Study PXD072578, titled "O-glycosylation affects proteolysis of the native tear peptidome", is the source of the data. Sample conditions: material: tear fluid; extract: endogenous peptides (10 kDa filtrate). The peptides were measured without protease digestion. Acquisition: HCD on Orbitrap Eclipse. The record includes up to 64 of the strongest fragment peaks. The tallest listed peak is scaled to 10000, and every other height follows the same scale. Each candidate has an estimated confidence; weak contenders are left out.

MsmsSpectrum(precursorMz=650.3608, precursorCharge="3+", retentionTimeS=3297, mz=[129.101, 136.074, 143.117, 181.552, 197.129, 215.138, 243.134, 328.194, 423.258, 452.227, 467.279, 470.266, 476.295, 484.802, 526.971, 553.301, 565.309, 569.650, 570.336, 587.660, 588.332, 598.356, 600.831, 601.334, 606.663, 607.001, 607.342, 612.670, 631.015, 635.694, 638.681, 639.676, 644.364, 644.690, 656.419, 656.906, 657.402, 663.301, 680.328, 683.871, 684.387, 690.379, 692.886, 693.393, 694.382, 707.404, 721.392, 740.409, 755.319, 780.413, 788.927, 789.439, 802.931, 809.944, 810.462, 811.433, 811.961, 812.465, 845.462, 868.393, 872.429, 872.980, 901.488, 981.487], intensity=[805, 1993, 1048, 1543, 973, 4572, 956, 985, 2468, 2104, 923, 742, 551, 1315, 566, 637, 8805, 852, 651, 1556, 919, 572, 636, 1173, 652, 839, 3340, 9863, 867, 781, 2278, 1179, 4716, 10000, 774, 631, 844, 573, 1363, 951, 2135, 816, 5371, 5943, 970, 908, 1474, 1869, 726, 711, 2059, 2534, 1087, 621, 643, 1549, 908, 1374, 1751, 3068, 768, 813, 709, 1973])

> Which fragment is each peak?
  565.309 y5
  680.328 y6 +D
  868.393 y8 +GM
  981.487 y9 +L
  740.409 y13 2+
  569.650 y15 3+ +AR
  243.134 b2 +EL
  470.266 b4 +AR
  484.802 b8 2+
  692.886 b12 2+
  721.392 b13 2+ +G
  802.931 b14 2+ +Y
  328.194 y3-NH3
  663.301 y6-NH3
  809.944 y14-NH3 2+
  845.462 y15-NH3 2+
  553.301 b5-H2O
  476.295 b8-NH3 2+
  684.387 b12-NH3 2+
  215.138 a2
  644.364 precursor-H2O 3+
  644.690 precursor-NH3 3+
  136.074 imm(Y)
  693.393 b12 2+ isotope

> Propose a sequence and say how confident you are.
1. ELARTLKRLGMDGYRGI	very high, 99%